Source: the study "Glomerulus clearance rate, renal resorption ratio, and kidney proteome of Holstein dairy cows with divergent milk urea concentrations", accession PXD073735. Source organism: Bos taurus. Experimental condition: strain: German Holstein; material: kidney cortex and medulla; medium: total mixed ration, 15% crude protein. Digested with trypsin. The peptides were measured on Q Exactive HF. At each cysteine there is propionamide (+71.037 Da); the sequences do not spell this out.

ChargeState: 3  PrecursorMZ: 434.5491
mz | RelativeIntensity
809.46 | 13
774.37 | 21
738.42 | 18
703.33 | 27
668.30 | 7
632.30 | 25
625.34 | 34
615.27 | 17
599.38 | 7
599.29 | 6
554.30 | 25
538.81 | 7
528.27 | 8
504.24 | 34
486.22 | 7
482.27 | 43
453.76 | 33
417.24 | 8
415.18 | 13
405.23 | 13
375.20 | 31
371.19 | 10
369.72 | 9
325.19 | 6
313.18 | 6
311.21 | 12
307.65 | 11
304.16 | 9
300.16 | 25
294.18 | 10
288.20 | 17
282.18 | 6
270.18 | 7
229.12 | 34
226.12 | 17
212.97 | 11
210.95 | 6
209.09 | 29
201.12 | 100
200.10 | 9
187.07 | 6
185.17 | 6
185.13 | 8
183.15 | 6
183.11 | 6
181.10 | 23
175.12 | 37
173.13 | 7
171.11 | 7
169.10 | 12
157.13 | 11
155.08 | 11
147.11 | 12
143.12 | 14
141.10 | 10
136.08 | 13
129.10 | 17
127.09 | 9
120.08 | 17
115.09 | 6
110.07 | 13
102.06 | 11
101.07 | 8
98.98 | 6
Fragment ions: 175.12 is y1, 304.16 is y2, 375.20 is y3, 504.24 is y4, 632.30 is y5, 703.33 is y6, 774.37 is y7, 229.12 is b2, 300.16 is b3, 415.18 is b4, 528.27 is b5, 486.22 is y4-H2O, 615.27 is y5-NH3, 307.65 is y5-H2O^2, 201.12 is a2, 371.19 is int ADLA, 101.07 is imm(Q), 102.06 is imm(E)
Putative peptide: DLADLAAQEAER
Chance of being right: 0.99
Could also be: n/a
Molecular formula: C53H88N16O22 | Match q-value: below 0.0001 | Species: Bos taurus | Residues the ladder does not order: D1-L2
Another precursor seems to contribute: EPLGPALAHELR [z=3] - 288.20 is y2, 417.24 is y3, 554.30 is y4, 625.34 is y5, 738.42 is y6, 809.46 is y7